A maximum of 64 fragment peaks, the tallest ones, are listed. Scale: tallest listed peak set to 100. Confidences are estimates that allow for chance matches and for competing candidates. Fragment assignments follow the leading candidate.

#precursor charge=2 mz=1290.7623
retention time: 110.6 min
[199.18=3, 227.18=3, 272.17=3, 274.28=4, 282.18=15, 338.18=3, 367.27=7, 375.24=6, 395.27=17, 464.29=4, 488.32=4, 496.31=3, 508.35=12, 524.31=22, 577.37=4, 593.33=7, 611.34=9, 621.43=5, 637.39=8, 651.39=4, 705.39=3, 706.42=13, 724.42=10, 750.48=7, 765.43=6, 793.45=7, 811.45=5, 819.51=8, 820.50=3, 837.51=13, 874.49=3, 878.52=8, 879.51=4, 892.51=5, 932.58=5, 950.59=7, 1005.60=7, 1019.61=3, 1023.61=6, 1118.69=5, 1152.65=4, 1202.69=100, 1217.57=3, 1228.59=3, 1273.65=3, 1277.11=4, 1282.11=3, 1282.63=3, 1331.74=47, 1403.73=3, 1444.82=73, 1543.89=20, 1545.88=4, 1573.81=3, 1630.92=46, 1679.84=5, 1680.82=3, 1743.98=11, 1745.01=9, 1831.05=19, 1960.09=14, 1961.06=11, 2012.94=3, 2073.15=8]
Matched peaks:
ion	m/z
y3	375.24
y4	488.32
y5	651.39
y6	765.43
y7	878.52
y10	1202.69
y11	1331.74
y12	1444.82
y13	1543.89
y14	1630.92
y15	1743.98
y16	1831.05
y17	1960.09
y18	2073.15
b2	227.18
b4	395.27
b5	508.35
b6	621.43
b7	750.48
b8	837.51
b9	950.59
b8-H2O	819.51
b9-H2O	932.58
b10-H2O	1019.61
b11-H2O	1118.69
a2	199.18
a4	367.27
internal IPA	282.18
internal PALLE	524.31
internal PALLES	611.34
Candidates, best first:
1. LIPALLESLSVLEPQVLNYLSLR (0.99)
Matched intensity: 75% | Cleavages seen: 16 of 22 | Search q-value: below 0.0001 | Precursor neutral mass: 2579.510 Da | Order taken from the database: P3-A4, P14-V16, S21-R23

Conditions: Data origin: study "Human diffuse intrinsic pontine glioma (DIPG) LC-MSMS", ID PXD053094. Species: Homo sapiens. Experimental condition: material: anti-Flag immunoprecipitate from whole-cell lysate; extract: Flag affinity pull-down, SDS-PAGE gel bands. The digestion used trypsin. Setup: Q Exactive HF, HCD.